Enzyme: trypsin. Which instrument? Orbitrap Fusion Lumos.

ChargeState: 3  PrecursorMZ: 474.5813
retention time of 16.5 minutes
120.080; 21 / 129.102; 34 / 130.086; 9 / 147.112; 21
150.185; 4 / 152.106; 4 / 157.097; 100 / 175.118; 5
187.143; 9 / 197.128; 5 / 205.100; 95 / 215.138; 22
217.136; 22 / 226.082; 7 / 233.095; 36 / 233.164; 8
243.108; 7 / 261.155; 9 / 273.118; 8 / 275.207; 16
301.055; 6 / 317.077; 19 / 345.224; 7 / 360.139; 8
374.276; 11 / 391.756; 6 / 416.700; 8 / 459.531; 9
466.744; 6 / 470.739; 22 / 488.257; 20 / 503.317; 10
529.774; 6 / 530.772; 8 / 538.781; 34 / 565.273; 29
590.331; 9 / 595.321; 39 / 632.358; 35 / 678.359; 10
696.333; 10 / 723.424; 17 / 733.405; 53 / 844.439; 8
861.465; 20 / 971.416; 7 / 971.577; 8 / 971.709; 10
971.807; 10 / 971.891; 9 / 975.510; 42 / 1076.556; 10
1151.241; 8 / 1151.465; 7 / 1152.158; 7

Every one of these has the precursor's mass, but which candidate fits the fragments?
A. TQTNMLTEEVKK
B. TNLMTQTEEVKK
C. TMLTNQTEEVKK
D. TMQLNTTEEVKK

C
Matched b and y ions: 6 for A, 7 for B, 13 for C and 8 for D.

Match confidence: firm, 99%
Fragment matches: 129.10 y1-H2O; 130.09 y1-NH3; 147.11 y1; 187.14 internal-LT-CO; 197.13 internal-LT-H2O; 205.10 a2; 215.14 internal-LT; 233.10 b2; 243.11 internal-NQ; 275.21 y2; 360.14 internal-TEE; 374.28 y3; 488.26 y8^2; 503.32 y4; 529.77 y9-H2O^2; 538.78 y9^2; 595.32 y10^2; 632.36 y5; 733.41 y6; 844.44 y7-NH3; 861.47 y7; 975.51 y8; 1076.56 y9